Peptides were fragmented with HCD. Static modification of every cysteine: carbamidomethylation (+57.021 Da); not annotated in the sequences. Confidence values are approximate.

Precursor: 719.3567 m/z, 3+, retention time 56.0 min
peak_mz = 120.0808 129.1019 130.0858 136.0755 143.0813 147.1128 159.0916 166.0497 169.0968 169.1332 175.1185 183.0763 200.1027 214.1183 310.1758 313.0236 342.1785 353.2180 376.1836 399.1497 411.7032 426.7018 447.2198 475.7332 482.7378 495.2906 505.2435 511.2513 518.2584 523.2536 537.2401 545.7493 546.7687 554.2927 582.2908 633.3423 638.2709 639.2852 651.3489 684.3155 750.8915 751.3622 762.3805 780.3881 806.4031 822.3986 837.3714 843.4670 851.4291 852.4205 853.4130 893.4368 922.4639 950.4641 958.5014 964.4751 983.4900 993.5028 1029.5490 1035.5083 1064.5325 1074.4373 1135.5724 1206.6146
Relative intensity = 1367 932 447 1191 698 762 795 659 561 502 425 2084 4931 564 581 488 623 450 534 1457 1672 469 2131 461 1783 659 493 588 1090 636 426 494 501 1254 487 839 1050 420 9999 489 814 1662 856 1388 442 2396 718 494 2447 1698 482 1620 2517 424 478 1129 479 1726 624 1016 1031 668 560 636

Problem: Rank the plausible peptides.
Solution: AQPDGEPAALAAAAAAEPPFYK
Confidence in the match: very high, 99%

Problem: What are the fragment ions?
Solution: 120.0808: imm. F, 129.1019: y1-H2O, 130.0858: y1-NH3, 136.0755: imm. Y, 143.0813: int(AA), 147.1128: y1, 169.0968: int(PA), 183.0763: b2-NH3, 200.1027: b2, 214.1183: int(AAA), 310.1758: y2, 342.1785: int(PPF), 353.2180: int(PAAL), 399.1497: int(PDGE), 495.2906: int(PAALAA), 505.2435: int(PPFY), 554.2927: y4, 651.3489: y5, 762.3805: y6-H2O, 780.3881: y6, 837.3714: b9, 851.4291: y7, 922.4639: y8, 950.4641: b10, 993.5028: y9, 1064.5325: y10, 1135.5724: y11, 1206.6146: y12

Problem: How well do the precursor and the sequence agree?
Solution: Expected m/z 719.3601; deviation -4.8 ppm.

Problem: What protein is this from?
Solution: Insulin receptor substrate 4 (IRS4, O14654), residues 211 to 232.